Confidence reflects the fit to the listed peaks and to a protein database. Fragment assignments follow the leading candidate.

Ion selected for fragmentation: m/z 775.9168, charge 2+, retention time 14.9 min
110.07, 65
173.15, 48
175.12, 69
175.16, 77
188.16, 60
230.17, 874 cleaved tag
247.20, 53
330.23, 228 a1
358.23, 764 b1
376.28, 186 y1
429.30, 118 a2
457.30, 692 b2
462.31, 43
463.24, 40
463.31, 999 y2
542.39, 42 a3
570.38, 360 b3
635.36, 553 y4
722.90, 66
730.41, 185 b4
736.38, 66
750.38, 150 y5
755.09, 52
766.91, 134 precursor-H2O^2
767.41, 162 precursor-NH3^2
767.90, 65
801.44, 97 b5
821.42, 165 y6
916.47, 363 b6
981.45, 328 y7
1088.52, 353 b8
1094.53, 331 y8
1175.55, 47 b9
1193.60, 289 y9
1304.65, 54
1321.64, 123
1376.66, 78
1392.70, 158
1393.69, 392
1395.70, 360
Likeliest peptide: (+229.16)-QVIC(+57.02)ADGDSK(+229.16), high
Modified residues: a TMT 6/10/11-plex tag on the N-terminus, carbamidomethylation on C4 and a TMT 6/10/11-plex tag on K10; Theoretical neutral mass: 1549.8176 Da; Mass error: +0.9 ppm; Backbone bonds with an ion: 8 of 9; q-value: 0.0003; Organism: Gallus gallus; Measured neutral mass: 1549.819 Da

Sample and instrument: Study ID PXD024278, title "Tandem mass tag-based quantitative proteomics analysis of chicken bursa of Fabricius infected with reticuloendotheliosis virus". Taxonomy: Gallus gallus. Recorded for this sample: strain: specific-pathogen-free chicken; material: bursa of Fabricius; fraction: 5. The protease used was trypsin. Setup: Q Exactive Plus, HCD.